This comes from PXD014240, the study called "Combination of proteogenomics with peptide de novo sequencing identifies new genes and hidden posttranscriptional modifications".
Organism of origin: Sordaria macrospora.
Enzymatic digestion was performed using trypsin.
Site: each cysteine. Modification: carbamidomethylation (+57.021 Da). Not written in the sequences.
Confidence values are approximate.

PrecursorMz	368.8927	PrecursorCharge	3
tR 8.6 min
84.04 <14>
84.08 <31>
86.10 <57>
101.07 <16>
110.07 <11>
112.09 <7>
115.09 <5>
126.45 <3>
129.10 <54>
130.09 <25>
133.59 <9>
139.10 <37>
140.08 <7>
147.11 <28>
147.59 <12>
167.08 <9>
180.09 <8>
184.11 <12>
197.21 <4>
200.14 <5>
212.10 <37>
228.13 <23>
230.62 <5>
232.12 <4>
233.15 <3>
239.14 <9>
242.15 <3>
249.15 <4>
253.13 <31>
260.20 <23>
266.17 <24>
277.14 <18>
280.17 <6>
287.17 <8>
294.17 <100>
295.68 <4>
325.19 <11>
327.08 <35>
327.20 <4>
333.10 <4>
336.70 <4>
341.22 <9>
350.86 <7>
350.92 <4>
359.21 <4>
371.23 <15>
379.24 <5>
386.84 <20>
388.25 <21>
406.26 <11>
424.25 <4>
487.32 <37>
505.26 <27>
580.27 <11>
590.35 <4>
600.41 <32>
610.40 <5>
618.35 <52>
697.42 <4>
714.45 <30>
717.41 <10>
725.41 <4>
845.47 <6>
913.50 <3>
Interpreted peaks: 84.04 -> immonium Q-NH3, 84.08 -> immonium K-NH3, 86.10 -> immonium L/I, 101.07 -> immonium Q, 110.07 -> immonium H, 112.09 -> immonium R-NH3, 129.10 -> y(1)-H2O, 130.09 -> y(1)-NH3, 147.11 -> y(1), 147.59 -> b(2)++, 184.11 -> internal PN-CO, 200.14 -> internal NI-CO, 212.10 -> internal PN, 228.13 -> internal NI, 242.15 -> internal QL, 253.13 -> b(4)++, 260.20 -> y(2), 266.17 -> a(2), 277.14 -> b(2)-NH3, 294.17 -> b(2), 325.19 -> internal PNI, 327.20 -> internal NIV, 341.22 -> internal IVQ, 359.21 -> b(6)++, 371.23 -> y(3)-NH3, 388.25 -> y(3), 406.26 -> y(7)++, 487.32 -> y(4), 505.26 -> b(4), 590.35 -> a(5), 600.41 -> y(5), 618.35 -> b(5), 697.42 -> y(6)-NH3, 714.45 -> y(6), 845.47 -> b(7)
Call: RHPNIVQLK [0.99]
Modifications: none | Molecular formula: C49H85N17O12 | Monoisotopic mass: 1103.6564 Da | Mass error: -0.1 ppm | Intensity explained: 77% | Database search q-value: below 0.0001 | Organism: Sordaria macrospora | Neutral mass: 1103.656 Da | Cleavage: one end was not made by the enzyme